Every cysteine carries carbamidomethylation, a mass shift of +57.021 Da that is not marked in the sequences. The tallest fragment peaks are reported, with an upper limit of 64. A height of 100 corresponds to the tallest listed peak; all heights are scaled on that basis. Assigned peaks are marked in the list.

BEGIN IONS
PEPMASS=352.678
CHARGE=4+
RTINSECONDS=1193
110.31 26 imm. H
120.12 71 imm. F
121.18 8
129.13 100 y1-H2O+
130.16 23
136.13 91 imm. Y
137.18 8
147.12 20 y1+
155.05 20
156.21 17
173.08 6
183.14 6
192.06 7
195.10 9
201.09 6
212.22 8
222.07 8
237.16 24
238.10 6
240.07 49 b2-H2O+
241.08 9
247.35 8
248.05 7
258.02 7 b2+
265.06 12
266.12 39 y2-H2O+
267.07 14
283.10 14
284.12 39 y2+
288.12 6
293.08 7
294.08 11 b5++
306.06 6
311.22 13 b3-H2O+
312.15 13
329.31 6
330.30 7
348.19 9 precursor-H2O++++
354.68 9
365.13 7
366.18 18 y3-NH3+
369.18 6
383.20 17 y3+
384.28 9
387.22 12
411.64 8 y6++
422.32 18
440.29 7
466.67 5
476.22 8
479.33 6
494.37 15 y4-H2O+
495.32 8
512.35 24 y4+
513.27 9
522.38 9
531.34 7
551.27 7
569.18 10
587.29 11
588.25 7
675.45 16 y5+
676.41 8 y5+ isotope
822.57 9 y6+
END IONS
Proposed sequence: EQAEKFYEVHK
Posterior probability: 99%
Explained intensity: 58%; Cleavages seen: 7 of 10; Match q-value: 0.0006; Protein match: Nucleoside diphosphate kinase (ndk, A9W4A4); Residues: 45-55; Protein's organism: Methylorubrum extorquens; Observed mass: 1406.683 Da

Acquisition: The origin of the sample is Methylorubrum extorquens PA1. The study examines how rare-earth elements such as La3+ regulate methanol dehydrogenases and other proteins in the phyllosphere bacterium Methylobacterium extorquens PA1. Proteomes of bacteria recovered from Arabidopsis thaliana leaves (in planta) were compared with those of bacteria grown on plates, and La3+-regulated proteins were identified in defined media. Recorded for this sample: strain: PA1; material: bacterial cells. Protein digestion was performed with trypsin. Instrument: Orbitrap Fusion (fragmentation by HCD). MS2 resolution: low (0.5 m/z tolerance).